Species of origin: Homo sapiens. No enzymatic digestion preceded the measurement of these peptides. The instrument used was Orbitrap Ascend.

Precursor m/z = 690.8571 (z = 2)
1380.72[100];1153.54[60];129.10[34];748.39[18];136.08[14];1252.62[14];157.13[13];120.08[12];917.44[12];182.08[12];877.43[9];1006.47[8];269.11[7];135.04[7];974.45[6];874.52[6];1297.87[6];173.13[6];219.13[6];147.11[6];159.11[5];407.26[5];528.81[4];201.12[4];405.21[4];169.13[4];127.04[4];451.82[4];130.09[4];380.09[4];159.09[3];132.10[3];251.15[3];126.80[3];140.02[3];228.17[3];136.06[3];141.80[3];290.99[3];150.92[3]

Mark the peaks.
147.11 -> y1 | 407.26 -> y3 | 748.39 -> y6 | 877.43 -> y7 | 1006.47 -> y8 | 1153.54 -> y9 | 1252.62 -> y10 | 228.17 -> b2 | 974.45 -> b8 | 129.10 -> y1-H2O | 130.09 -> y1-NH3 | 120.08 -> F immonium

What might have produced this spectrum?
KVFEEPEDFLK
Probability: 99%
Alternatives: none

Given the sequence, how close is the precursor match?
Using the theoretical m/z of 690.8559, one obtains an error of +1.7 ppm.